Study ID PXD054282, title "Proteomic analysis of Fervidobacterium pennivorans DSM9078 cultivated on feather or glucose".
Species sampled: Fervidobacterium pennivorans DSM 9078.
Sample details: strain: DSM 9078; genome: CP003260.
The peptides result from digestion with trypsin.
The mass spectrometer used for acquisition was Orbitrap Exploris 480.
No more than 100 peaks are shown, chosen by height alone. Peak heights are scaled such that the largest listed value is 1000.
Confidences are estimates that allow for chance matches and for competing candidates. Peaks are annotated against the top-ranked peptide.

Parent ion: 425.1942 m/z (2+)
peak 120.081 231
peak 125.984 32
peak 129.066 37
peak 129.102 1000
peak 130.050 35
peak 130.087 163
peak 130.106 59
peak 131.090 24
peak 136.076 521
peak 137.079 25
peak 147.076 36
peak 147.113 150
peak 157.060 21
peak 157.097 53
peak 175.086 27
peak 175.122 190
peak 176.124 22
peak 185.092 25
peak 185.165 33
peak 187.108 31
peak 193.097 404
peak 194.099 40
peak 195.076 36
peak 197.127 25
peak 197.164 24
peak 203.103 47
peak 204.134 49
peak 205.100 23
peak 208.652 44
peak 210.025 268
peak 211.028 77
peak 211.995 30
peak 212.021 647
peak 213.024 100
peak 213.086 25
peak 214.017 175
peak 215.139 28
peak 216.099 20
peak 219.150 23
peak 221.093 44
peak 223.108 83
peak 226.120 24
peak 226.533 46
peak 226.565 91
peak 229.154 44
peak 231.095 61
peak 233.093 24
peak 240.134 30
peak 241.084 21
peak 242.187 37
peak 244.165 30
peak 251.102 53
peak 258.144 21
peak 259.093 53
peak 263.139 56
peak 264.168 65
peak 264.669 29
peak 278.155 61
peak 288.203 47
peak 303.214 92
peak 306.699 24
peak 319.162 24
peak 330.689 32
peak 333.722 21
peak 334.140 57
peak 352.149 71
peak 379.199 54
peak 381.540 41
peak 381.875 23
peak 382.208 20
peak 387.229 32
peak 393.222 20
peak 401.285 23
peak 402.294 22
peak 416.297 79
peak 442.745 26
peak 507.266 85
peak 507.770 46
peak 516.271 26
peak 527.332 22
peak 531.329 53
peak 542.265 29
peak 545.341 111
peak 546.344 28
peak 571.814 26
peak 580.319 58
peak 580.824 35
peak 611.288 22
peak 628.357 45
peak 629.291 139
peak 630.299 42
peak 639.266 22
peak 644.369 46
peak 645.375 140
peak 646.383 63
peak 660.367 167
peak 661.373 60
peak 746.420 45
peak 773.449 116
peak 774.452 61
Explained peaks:
147.11: y1+ +K
278.16: y2+ +M
379.20: y3+ +T
542.27: y4+ +Y
629.29: y5+ +S
221.09: b2+ +GY
129.10: y1-H2O+
130.09: y1-NH3+
611.29: y5-H2O+
193.10: a2+
334.14: SYT-H2O internal
352.15: SYT internal
136.08: imm. Y
130.11: y1-H2O+ 13C
131.09: y1-NH3+ 13C
137.08: imm. Y 13C
194.10: a2+ 13C
630.30: y5+ 13C
Proposed peptides:
* GYSYTMK | 70%